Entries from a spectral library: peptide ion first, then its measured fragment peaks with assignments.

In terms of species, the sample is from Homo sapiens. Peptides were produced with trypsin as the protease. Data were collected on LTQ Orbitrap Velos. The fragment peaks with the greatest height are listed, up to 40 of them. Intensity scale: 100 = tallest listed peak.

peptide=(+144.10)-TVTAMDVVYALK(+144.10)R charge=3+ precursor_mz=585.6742
120.080	17	?
136.075	32	imm. Y
145.107	16	?
173.128	29	int VT-CO
175.118	33	y_1
201.123	17	int VT
218.161	20	a_1
246.156	27	b_1
291.214	26	?
294.180	15	?
397.753	31	y_5^2
402.246	13	?
420.257	19	?
428.262	16	b_3-H2O
444.767	11	?
446.272	13	b_3
447.282	21	?
458.765	16	?
496.821	51	y_7^2
499.299	18	b_4-H2O
517.309	41	b_4
519.324	19	?
543.817	46	?
560.399	19	y_3
611.351	22	?
619.855	15	y_9^2
625.349	21	?
631.435	47	y_4
648.348	14	b_5
655.373	15	y_10^2
666.393	14	?
705.897	31	y_11^2
755.431	15	y_12^2
763.376	100	b_6
777.473	13	y_5-NH3
794.498	95	y_5
805.954	28	?
862.443	23	b_7
893.566	39	y_6
1107.662	14	y_8
Probability correct: 99%

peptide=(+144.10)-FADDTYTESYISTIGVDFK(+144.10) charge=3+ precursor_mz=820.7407
110.071	5	?
136.076	87	imm. Y
145.108	6	?
187.144	5	?
199.072	6	?
249.160	5	?
284.161	5	?
291.216	37	y_1
300.119	25	?
429.089	7	?
438.284	100	y_2
444.260	8	?
444.518	5	?
444.593	9	?
470.712	19	?
478.242	11	b_3
479.718	12	?
523.789	5	?
535.235	16	?
553.311	28	y_3
569.745	17	?
578.751	17	?
587.757	6	?
593.270	18	b_4
619.833	6	?
652.380	14	y_4
660.283	5	?
676.307	9	b_5-H2O
694.317	24	b_5
709.401	82	y_5
822.485	16	y_6
839.369	9	b_6-H2O
857.382	32	b_6
923.531	7	y_7
940.418	11	b_7-H2O
958.426	7	b_7
1010.566	11	y_8
1156.491	16	b_9-H2O
1174.506	6	b_9
1319.557	4	b_10-H2O
Probability correct: 99%

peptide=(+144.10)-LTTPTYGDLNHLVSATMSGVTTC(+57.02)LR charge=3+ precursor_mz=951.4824
110.071	100	imm. H
145.108	23	tag ion
175.119	11	y_1
224.114	11	?
230.198	13	a_1
258.194	21	b_1
359.242	11	b_2
365.194	14	int LNH
398.252	22	?
416.264	21	?
424.268	20	?
429.089	71	?
442.279	32	b_3-H2O
444.262	59	?
444.440	14	?
444.514	75	?
460.289	31	b_3
650.325	18	y_5
656.842	15	?
658.401	11	?
665.350	40	?
670.344	11	b_11-H2O^2
670.836	14	b_11-NH3^2
679.348	87	b_11^2
722.392	9	?
735.890	29	b_12^2
761.346	10	?
785.425	19	b_13^2
806.419	18	y_7
893.450	32	y_8
993.506	25	b_8
1024.486	19	y_9
1125.539	11	y_10
1196.572	14	y_11
1197.580	21	?
1220.628	43	b_10
1283.607	60	y_12
1382.675	43	y_13
1384.649	13	?
1495.775	10	y_14
Probability correct: 99%

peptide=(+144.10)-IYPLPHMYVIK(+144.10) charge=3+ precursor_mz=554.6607
110.071	51	imm. H
120.081	18	?
133.086	9	?
136.076	12	imm. Y
145.107	22	?
145.116	8	?
163.119	15	?
187.108	10	?
207.124	19	int PH-CO
215.103	10	?
235.119	21	int PH
291.215	52	y_1
375.550	15	?
402.248	14	?
404.299	47	y_2
418.309	13	?
419.260	15	?
421.258	30	b_2
433.257	43	b_6^2
467.769	9	y_6^2
475.823	9	?
479.931	8	?
498.777	9	b_7^2
503.368	31	y_3
516.296	13	y_7^2
518.309	9	b_3
531.291	29	?
532.356	18	?
542.321	11	?
562.821	30	?
581.863	19	?
603.400	16	a_4
631.395	100	b_4
636.354	10	?
637.380	14	?
644.377	15	?
666.433	44	y_4
719.392	8	?
728.454	8	b_5
797.473	25	y_5
Probability correct: 99%

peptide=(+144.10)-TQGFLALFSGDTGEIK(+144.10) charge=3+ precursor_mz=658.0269
110.071	9	?
120.081	81	imm. F
136.076	6	?
145.108	11	tag ion
163.118	14	?
175.119	5	?
207.113	6	int FS-CO
217.082	4	int DT
228.182	4	?
233.165	3	?
235.107	6	int FS
260.088	6	int SGD
291.215	64	y_1
361.137	3	int SGDT
374.213	4	b_2
381.718	8	?
388.269	4	?
404.299	37	y_2
429.089	28	?
431.237	8	b_3
438.287	7	?
444.263	4	?
444.518	3	?
515.332	7	y_3-H2O
533.344	9	y_3
550.310	16	a_4
578.306	46	b_4
590.363	31	y_4
663.394	7	a_5
690.391	4	?
691.393	77	b_5
760.421	6	?
762.427	100	b_6
788.429	3	y_6-H2O
806.435	10	y_6
845.450	6	y_7-H2O
863.460	17	y_7
875.512	25	b_7
932.485	4	y_8-H2O
950.490	16	y_8
Probability correct: 99%